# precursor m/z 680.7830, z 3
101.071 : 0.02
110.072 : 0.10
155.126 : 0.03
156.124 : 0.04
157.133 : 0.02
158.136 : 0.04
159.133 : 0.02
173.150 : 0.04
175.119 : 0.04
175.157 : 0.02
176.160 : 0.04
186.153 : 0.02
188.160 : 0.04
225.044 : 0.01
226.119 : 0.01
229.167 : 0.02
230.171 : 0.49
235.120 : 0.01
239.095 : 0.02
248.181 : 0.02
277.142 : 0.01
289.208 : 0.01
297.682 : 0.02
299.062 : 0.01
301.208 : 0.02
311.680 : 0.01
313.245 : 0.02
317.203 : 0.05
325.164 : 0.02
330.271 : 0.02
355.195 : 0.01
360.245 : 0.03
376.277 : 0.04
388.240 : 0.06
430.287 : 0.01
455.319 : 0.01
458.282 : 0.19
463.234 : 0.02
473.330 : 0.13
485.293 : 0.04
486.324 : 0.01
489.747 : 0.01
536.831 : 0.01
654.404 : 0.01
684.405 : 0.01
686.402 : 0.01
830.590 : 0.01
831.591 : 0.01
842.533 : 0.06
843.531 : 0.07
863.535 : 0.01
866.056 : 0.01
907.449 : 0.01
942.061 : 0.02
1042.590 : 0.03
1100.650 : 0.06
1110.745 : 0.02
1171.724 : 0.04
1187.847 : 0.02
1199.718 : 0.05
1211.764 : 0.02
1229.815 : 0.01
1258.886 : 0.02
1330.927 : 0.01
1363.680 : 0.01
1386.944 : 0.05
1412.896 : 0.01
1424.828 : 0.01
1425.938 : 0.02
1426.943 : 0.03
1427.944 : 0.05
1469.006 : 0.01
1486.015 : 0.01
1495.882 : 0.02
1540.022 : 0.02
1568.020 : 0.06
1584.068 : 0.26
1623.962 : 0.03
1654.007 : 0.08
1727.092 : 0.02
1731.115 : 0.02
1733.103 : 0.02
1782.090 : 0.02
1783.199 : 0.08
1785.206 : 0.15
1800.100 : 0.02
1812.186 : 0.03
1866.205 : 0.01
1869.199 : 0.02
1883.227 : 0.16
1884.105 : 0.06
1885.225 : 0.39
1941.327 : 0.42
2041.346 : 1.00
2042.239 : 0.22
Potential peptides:
* [TMT6plex]-K[Succinyl]PVGAAK[TMT6plex]K[TMT6plex]PK[TMT6plex] - uncertain
Precursor neutral mass: 2039.327 Da
Fragment ions: 230.171 -> intact tag | 458.282 -> b1+ | 473.330 -> y2+ | 1568.020 -> b8+ | 1386.944 -> y7+ | 376.277 -> y1+ | 1258.886 -> y5+ | 1187.847 -> y4+ | 1540.022 -> a8+ | 654.404 -> b3+ | 455.319 -> y2-H2O+ | 430.287 -> a1+ | 1486.015 -> y8+ | 830.590 -> y3+

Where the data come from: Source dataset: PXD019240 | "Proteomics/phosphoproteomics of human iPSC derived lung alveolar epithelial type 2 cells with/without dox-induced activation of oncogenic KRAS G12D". The sample was obtained from Homo sapiens. Sample conditions: strain: iPSC line with NKX2-1 GFP and SFTPC tdTomato reporters; material: iPSC-derived alveolar epithelial type 2 cells; genotype: doxycycline-inducible KRAS G12D in AAVS1; extract: whole proteome; tmt mix: doxycycline vs vehicle. Digested with trypsin. Analysis was carried out on Q Exactive HF-X. Note that fragments of known charge are reported as if singly charged.